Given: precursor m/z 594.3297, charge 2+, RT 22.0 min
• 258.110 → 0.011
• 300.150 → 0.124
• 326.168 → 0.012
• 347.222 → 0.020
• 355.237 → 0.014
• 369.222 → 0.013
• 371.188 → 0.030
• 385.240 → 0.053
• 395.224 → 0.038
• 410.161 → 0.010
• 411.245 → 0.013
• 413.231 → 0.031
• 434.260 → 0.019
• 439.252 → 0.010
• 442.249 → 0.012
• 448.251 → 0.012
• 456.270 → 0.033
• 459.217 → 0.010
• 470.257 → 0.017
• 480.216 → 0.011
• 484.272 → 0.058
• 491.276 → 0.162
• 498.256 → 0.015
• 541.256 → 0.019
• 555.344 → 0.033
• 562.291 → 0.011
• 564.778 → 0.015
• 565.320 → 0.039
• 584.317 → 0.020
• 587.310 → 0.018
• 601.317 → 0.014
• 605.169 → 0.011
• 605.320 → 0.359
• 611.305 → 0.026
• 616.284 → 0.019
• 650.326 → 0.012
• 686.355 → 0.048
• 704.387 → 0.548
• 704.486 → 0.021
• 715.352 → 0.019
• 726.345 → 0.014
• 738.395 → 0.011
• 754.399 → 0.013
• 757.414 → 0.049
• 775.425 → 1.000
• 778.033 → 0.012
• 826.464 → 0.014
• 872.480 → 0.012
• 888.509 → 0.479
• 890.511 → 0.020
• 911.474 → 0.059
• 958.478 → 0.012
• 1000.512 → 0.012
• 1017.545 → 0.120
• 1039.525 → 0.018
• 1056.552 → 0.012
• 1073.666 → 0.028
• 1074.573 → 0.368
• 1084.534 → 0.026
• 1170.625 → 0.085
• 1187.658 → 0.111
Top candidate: LGELAVNGSSIK, 0.99
Modified residues: none; Molecular formula: C51H90N14O18; Error: -9.2 ppm; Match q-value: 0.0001; Species: Periconia digitata; Specificity: one end was not made by the enzyme
Ions assigned:
300.150 b(3)
347.222 y(3)
371.188 internal GELA
385.240 a(4)
395.224 b(4)-H2O
413.231 b(4)
434.260 y(4)
484.272 b(5)
491.276 y(5)
565.320 b(6)-H2O
587.310 y(6)-H2O
605.320 y(6)
704.387 y(7)
754.399 b(8)
757.414 y(8)-H2O
775.425 y(8)
888.509 y(9)
1000.512 y(10)-NH3
1017.545 y(10)
1056.552 y(11)-H2O
1074.573 y(11)
1187.658 precursor

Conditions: The sample comes from Periconia digitata. Conditions of this sample: strain: Y3 (CNCM I-4278); material: mycelium. Protein cleavage by trypsin. The instrument used was timsTOF Pro.